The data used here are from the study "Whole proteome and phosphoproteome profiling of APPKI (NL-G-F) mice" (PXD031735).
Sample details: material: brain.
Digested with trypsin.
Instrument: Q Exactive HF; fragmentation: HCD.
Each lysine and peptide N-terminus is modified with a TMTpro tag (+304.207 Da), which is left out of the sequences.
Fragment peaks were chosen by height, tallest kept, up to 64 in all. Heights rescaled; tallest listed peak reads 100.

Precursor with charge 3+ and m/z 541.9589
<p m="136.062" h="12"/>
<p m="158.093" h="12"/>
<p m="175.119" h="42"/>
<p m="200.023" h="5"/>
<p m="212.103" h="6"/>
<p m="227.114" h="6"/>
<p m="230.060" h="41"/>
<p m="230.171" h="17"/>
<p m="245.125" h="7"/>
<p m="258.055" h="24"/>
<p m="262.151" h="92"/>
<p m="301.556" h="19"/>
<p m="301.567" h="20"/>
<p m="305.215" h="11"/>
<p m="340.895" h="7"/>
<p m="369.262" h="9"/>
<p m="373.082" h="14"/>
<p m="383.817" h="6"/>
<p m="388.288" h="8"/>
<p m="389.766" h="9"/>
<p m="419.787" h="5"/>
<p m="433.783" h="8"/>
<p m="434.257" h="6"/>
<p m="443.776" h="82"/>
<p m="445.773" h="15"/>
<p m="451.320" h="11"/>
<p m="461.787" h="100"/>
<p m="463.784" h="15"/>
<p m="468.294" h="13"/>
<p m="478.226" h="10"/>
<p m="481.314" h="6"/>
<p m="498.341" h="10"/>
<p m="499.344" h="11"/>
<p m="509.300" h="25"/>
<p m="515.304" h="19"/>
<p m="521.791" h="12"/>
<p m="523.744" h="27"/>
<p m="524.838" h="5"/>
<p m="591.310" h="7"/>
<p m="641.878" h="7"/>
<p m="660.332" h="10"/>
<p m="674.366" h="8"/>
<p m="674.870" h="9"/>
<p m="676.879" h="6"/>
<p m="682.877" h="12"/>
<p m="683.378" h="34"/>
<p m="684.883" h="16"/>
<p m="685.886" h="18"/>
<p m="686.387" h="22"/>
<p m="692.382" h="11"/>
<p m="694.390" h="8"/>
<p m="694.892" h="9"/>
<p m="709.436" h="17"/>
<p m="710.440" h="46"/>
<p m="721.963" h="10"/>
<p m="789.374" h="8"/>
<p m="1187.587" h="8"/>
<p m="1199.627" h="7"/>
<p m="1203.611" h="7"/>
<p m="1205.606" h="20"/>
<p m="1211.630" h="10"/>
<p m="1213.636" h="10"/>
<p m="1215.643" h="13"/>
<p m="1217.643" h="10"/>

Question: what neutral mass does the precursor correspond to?
1622.855 Da. Working: subtract the proton mass 1.00728 from the m/z, then multiply by 3.

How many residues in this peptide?
It contains 8 residues.

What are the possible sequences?
KES[Phospho]LSESR
Reliability: near certain, 99%

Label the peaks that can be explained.
y1 = 175.119, y2 = 262.151, y4 = 478.226, y5 = 591.310, b1(2+) = 369.262, b2(2+) = 433.783, y1-17 = 158.093, y2-17 = 245.125, y6-98 = 660.332, y7-98 = 789.374, b3-98(2+) = 468.294, b4-98(2+) = 524.838, precursor-98(3+) = 509.300, whole tag = 305.215

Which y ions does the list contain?
y1, y2, y4 and y5.